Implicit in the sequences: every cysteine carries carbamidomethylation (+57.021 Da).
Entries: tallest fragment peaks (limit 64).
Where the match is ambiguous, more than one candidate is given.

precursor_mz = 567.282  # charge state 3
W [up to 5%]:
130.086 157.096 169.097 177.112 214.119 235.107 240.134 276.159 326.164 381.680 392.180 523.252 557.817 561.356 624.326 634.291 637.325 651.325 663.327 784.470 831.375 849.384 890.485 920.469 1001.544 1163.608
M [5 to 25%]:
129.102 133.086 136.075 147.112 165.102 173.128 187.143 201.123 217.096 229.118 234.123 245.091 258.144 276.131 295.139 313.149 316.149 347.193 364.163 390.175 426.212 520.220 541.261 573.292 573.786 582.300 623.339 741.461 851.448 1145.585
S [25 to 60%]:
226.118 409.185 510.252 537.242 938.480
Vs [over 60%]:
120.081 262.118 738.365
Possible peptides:
* FNFQPQSLDLYAEK	confident
Chemical formula: C79H114N18O24
Calculated monoisotopic mass: 1698.8253 Da
Intensity explained: 85%
Bonds covered: 12 of 13
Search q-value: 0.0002
Precursor neutral mass: 1698.824 Da
Order not fixed by the main ion series: F1-N2
Fragment assignments: {"120.081": "Imm-F", "129.102": "y_1-H2O+", "130.086": "y_1-NH3+", "136.075": "Imm-Y", "147.112": "y_1+", "173.128": "int SL-CO", "201.123": "int SL", "226.118": "int QP", "229.118": "int LD", "234.123": "a_2+", "235.107": "int YA", "245.091": "b_2-NH3+", "258.144": "y_2-H2O+", "262.118": "b_2+", "276.131": "int FQ", "276.159": "y_2+", "295.139": "int PQS-H2O", "313.149": "int PQS", "316.149": "int SLD", "347.193": "y_3+", "390.175": "int NFQ", "392.180": "int DLY", "409.185": "b_3+", "510.252": "y_4+", "520.220": "b_4-NH3+", "537.242": "b_4+", "541.261": "int PQSLD", "573.292": "y_10-H2O++", "573.786": "y_10-NH3++", "582.300": "y_10++", "623.339": "y_5+", "634.291": "b_5+", "637.325": "y_11-H2O++", "738.365": "y_6+", "831.375": "b_7-H2O+", "849.384": "b_7+", "851.448": "y_7+", "920.469": "y_8-H2O+", "938.480": "y_8+", "1145.585": "y_10-H2O+"}

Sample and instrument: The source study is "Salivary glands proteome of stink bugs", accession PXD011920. The sample: material: salivary glands (mature females); extract: soluble protein, trypsin digest. Proteins were digested with trypsin. The peptides were measured on Q Exactive Plus.